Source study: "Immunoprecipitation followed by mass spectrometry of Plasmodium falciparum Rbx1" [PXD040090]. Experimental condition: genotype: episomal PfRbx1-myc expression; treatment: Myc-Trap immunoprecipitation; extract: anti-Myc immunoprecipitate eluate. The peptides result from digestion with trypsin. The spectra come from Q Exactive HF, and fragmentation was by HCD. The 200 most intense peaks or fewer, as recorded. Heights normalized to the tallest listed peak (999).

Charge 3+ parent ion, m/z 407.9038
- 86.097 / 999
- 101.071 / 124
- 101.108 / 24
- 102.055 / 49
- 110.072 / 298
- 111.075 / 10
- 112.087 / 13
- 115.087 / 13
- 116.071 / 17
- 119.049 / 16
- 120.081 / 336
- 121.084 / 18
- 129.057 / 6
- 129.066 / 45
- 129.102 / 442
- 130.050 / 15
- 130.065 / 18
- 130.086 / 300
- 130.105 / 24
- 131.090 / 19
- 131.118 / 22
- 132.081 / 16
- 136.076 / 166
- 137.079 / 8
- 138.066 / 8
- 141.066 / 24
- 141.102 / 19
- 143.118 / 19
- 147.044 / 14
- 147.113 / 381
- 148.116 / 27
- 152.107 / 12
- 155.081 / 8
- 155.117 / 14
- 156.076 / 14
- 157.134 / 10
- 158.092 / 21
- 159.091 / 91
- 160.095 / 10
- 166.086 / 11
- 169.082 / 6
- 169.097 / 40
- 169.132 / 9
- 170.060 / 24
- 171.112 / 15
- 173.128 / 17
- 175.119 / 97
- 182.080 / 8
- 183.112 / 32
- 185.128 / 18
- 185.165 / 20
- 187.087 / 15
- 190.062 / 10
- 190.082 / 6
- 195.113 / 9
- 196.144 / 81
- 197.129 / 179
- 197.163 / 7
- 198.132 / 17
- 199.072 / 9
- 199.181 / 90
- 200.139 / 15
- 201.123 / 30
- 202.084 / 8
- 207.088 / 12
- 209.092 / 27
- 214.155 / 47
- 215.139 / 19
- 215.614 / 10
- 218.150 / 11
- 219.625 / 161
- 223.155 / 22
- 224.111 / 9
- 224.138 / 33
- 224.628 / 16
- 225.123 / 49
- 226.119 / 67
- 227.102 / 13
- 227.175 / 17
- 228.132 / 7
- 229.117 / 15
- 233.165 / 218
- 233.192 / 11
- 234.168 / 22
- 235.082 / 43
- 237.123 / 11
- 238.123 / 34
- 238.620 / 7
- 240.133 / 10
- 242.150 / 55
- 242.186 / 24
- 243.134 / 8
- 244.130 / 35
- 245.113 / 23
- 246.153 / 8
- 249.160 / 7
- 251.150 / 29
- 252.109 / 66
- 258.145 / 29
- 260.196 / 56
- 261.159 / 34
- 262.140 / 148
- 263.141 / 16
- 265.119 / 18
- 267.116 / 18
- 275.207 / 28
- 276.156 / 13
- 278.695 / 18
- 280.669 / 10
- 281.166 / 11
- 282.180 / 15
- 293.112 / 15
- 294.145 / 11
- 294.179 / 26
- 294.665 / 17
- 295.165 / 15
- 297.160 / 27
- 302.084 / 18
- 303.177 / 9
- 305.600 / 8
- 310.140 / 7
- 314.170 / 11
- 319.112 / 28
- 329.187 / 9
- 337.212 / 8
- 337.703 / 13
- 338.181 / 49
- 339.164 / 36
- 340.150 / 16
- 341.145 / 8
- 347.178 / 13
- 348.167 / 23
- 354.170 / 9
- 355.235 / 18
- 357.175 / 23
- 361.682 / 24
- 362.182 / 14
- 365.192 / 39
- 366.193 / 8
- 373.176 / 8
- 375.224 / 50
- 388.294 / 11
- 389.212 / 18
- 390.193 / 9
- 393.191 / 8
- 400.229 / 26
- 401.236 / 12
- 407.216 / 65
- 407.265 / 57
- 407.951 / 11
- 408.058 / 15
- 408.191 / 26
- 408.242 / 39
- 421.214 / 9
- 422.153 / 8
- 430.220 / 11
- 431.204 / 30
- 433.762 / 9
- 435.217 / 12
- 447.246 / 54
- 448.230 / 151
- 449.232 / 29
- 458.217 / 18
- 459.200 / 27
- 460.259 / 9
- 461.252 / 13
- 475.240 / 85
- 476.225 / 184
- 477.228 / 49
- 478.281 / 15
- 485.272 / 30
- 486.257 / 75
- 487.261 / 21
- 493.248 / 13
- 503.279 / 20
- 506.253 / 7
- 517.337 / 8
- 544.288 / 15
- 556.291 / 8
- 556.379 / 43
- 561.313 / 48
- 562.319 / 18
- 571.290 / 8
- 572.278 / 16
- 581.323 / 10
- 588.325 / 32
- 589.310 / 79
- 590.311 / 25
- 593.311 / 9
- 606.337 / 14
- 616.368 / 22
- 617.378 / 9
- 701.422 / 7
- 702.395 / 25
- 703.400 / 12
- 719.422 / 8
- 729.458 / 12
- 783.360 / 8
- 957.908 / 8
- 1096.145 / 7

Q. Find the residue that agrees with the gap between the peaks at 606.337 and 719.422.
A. For a gap of 113.085, the match is leucine or isoleucine (L/I), with residue mass 113.084.

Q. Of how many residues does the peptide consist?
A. 10 amino acid residues.

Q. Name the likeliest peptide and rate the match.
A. QLNHLIQIDK
Probability correct: 0.99

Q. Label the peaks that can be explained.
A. {"86.097": "Imm-L/I", "101.071": "a1", "101.108": "Imm-K", "110.072": "Imm-H", "111.075": "Imm-H iso1", "129.102": "y1-H2O", "130.086": "y1-NH3", "131.090": "y1-NH3 iso1", "147.113": "y1", "148.116": "y1 iso1", "199.181": "int. LI-CO", "201.123": "int. ID-CO", "214.155": "a2", "223.155": "int. HL-CO", "224.138": "b2-H2O", "225.123": "b2-NH3", "227.175": "int. LI", "229.117": "int. ID", "238.123": "b4-H2O^2", "242.150": "b2", "244.130": "y2-H2O", "245.113": "y2-NH3", "251.150": "int. HL", "252.109": "int. NH", "262.140": "y2", "263.141": "y2 iso1", "294.665": "b5-H2O^2", "338.181": "b3-H2O", "339.164": "b3-NH3", "355.235": "int. LIQ", "357.175": "int. QID", "365.192": "int. LNH", "366.193": "int. LNH iso1", "375.224": "y3", "433.762": "y7^2", "475.240": "b4-H2O", "476.225": "b4-NH3", "477.228": "b4-NH3 iso1", "478.281": "int. LNHL", "485.272": "y4-H2O", "486.257": "y4-NH3", "487.261": "y4-NH3 iso1", "493.248": "b4", "503.279": "y4", "588.325": "b5-H2O", "589.310": "b5-NH3", "590.311": "b5-NH3 iso1", "606.337": "b5", "616.368": "y5", "702.395": "b6-NH3", "703.400": "b6-NH3 iso1", "719.422": "b6", "729.458": "y6"}

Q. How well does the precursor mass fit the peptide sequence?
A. With a calculated m/z of 407.9032, the error comes to +1.5 ppm.

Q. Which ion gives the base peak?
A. Ion Imm-L/I is the peak at m/z 86.097: the immonium ion of leucine or isoleucine.

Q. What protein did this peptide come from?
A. Heat shock protein 90, putative (PF3D7_1443900, Q8IL32), residues 749 to 758.

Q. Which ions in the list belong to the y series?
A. y1, y2, y3, y4, y5, y6 and y7.